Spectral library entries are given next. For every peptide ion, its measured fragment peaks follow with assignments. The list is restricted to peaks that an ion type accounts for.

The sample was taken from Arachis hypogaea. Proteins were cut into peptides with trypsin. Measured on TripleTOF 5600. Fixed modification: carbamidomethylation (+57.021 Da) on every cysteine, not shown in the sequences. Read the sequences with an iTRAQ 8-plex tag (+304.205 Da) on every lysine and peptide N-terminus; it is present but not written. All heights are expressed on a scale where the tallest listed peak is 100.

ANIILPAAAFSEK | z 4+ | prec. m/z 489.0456
[240.135,58] [PAA internal]
[305.211,19] [tag ion]
[348.257,4] [a1]
[376.250,52] [b1]
[434.249,4] [y5-H2O^2+]
[451.316,45] [y1]
[462.293,14] [a2]
[562.346,5] [y2-H2O]
[575.384,26] [a3]
[580.358,13] [y2]
[603.374,100] [b3]
[667.385,18] [y3]
[716.454,5] [b4]
[814.466,9] [y4]
[829.542,30] [b5]
[885.494,8] [y5]
[956.527,4] [y6]
[1124.609,4] [y8]
Estimated confidence: 99%

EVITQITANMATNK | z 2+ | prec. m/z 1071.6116
[305.214,19] [tag ion]
[406.263,9] [a1]
[434.249,100] [b1]
[451.311,31] [y1]
[505.333,14] [a2]
[533.326,43] [b2]
[565.370,13] [y2]
[618.410,11] [a3]
[646.415,39] [b3]
[666.405,19] [y3]
[729.444,17] [b4-H2O]
[737.459,21] [y4]
[747.458,27] [b4]
[847.517,9] [a5]
[857.504,11] [b5-H2O]
[868.491,13] [y5]
[875.516,31] [b5]
[982.530,20] [y6]
[988.583,22] [b6]
[1053.557,24] [y7]
[1062.612,17] [precursor-H2O^2+]
[1063.100,20] [precursor-NH3^2+]
[1089.662,22] [b7]
[1154.612,13] [y8]
[1267.695,22] [y9]
[1395.774,9] [y10]
[1476.796,9] [b11]
[1496.790,10] [y11]
Estimated confidence: 99%

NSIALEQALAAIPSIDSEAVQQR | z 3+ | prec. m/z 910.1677
[175.117,14] [y1]
[413.204,16] [PSID internal]
[414.215,12] [y3-NH3]
[506.280,23] [b2]
[602.352,18] [b3-NH3]
[619.372,35] [b3]
[690.399,15] [b4]
[803.501,57] [b5]
[817.424,54] [y7]
[932.444,16] [y8]
[932.536,31] [b6]
[1060.600,16] [b7]
[1131.636,42] [b8]
[1229.603,100] [y11]
[1315.776,15] [b10]
Estimated confidence: 99%

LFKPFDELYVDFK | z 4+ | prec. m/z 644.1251
[136.077,100] [immonium Y]
[305.209,46] [tag ion]
[418.296,46] [b1]
[451.312,57] [y1]
[489.198,23] [PFDE internal]
[565.376,23] [b2]
[598.377,20] [y2]
[678.899,18] [b6^2+]
[713.404,47] [y3]
[812.478,15] [y4]
[997.669,58] [b3]
[1356.836,35] [b6]
[1485.842,59] [b7]
[1598.963,16] [b8]
Estimated confidence: 99%

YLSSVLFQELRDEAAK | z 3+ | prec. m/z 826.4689
[136.076,12] [immonium Y]
[387.227,4] [LSSV internal]
[440.277,16] [a1]
[451.318,24] [y1]
[468.278,47] [b1]
[522.352,6] [y2]
[553.363,4] [a2]
[581.351,5] [b2]
[593.388,4] [y3]
[737.411,5] [b4-H2O]
[755.438,6] [b4]
[837.480,6] [y5]
[854.498,9] [b5]
[967.592,7] [b6]
[1005.558,8] [y15^2+]
[1106.659,6] [y7]
[1897.064,10] [y14]
[2477.392,100] [precursor]
Estimated confidence: 99%